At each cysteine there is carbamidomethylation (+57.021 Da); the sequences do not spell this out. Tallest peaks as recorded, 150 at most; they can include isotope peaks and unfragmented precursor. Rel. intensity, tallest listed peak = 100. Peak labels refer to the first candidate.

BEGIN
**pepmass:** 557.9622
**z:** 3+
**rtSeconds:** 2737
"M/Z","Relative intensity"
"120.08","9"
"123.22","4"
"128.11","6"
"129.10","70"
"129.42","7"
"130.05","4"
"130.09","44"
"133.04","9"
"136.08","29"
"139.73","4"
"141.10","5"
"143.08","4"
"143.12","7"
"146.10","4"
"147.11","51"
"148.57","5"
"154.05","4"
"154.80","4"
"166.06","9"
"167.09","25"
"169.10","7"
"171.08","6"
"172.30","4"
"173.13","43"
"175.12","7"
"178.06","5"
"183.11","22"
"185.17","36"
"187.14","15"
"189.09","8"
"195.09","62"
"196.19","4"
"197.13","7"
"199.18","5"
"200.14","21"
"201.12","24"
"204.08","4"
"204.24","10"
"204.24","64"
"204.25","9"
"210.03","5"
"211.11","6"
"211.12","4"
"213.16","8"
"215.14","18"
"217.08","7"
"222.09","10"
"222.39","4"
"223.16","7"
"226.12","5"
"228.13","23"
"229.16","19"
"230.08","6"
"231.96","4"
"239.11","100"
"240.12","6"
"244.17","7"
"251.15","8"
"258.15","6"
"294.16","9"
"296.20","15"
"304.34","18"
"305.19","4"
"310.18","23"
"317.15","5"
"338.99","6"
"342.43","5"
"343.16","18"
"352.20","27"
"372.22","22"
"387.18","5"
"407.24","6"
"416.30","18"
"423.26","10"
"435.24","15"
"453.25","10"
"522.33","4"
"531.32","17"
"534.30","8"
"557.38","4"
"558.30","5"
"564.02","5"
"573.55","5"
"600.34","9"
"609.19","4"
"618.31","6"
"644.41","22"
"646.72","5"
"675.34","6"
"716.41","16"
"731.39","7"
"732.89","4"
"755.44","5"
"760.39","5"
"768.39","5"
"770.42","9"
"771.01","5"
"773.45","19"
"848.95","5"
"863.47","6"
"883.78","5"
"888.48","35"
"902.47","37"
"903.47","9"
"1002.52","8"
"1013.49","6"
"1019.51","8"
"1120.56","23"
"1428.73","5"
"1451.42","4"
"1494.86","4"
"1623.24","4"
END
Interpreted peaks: 147.11 y1 | 310.18 y2 | 423.26 y3 | 522.33 y4 | 716.41 y6 | 1019.51 y9 | 1120.56 y10 | 239.11 b2 | 352.20 b3 | 453.25 b4 | 768.39 b7 | 1013.49 b10 | 129.10 y1-H2O | 130.09 y1-NH3 | 435.24 b4-H2O | 534.30 b5-H2O | 211.12 a2 | 294.16 internal GHV | 407.24 internal GHVL | 136.08 imm(Y) | 240.12 b2 iso1
Best candidate: THLTVTDSTGHVLYK (prob. 99%)
PTMs: none | Theoretical neutral mass: 1670.8628 Da | Intensity explained: 32% | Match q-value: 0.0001 | Neutral mass: 1670.865 Da | Order not shown by the fragments: T1-H2, S8-T9

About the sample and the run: The proteins had been digested by trypsin. Spectrometer: Q Exactive.